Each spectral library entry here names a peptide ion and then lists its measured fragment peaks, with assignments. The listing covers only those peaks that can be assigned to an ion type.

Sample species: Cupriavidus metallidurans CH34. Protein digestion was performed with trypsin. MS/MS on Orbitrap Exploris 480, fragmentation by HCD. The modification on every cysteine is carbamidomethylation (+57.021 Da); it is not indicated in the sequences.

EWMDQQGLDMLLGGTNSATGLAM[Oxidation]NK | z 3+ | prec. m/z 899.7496
216.097=315 (int. GGT)
261.155=1000 (y2+)
286.141=490 (int. GLD)
288.135=581 (a2+)
298.116=533 (b2-H2O+)
316.130=478 (b2+)
360.159=358 (int. LDM)
375.135=250 (int. MDQ)
408.193=496 (y3+)
414.198=304 (int. QGLD)
415.229=289 (y4-CH4SO+)
429.154=315 (b3-H2O+)
479.229=789 (y4+)
649.336=610 (y6+)
686.382=280 (y7-CH4SO+)
750.381=804 (y7+)
818.325=267 (b6+)
821.422=407 (y8+)
857.321=341 (b7-H2O+)
908.451=520 (y9+)
1022.493=311 (y10+)
1219.572=253 (y13-H2O+)
1220.565=301 (y13-NH3+)
1234.484=323 (b10+)
1237.589=684 (y13+)
Conf.: 99%

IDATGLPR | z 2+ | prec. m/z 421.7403
112.086=122 (Imm-R-NH3)
158.092=195 (y1-NH3+)
175.119=950 (y1+)
201.123=476 (a2+)
229.118=579 (b2+)
255.146=478 (y2-NH3+)
272.172=241 (y2+)
442.276=448 (y4+)
543.327=385 (y5+)
614.363=1000 (y6+)
729.389=983 (y7+)
Conf.: 99%

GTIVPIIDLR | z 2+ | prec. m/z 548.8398
141.066=73 (b2-H2O+)
158.092=70 (y1-NH3+)
159.076=67 (b2+)
175.119=494 (y1+)
254.150=621 (b3-H2O+)
272.159=155 (b3+)
288.203=536 (y2+)
363.728=99 (y6++)
439.258=89 (int. PIID)
726.450=1000 (y6+)
825.516=130 (y7+)
Conf.: 99%

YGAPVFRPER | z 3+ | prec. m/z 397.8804
129.066=21 (int. GA)
136.076=1000 (Imm-Y)
141.102=17 (int. AP-CO)
157.109=11 (y1-H2O+)
158.092=12 (y1-NH3+)
169.098=12 (int. AP)
169.133=125 (int. PV-CO)
175.119=179 (y1+)
193.096=48 (a2+)
197.127=49 (int. PV)
221.092=149 (b2+)
226.119=22 (int. GAP)
300.840=31 (y7+++)
352.694=46 (y5++)
401.214=59 (y3+)
402.228=60 (y6++)
442.242=152 (y7-NH3++)
450.756=403 (y7++)
477.765=12 (y8-NH3++)
486.274=135 (y8++)
500.299=18 (int. PVFR)
514.785=670 (y9++)
540.287=31 (y4-NH3+)
687.357=131 (y5-NH3+)
726.394=16 (int. PVFRPE)
786.425=64 (y6-NH3+)
883.484=27 (y7-NH3+)
900.501=11 (y7+)
Conf.: 99%

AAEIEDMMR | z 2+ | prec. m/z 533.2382
115.086=856 (a2+)
143.081=1000 (b2+)
158.092=153 (y1-NH3+)
175.119=966 (y1+)
244.129=177 (a3+)
272.124=328 (b3+)
289.132=103 (y2-NH3+)
437.198=477 (y3+)
552.225=436 (y4+)
681.270=943 (y5+)
794.353=715 (y6+)
905.380=196 (y7-H2O+)
923.395=429 (y7+)
Conf.: 99%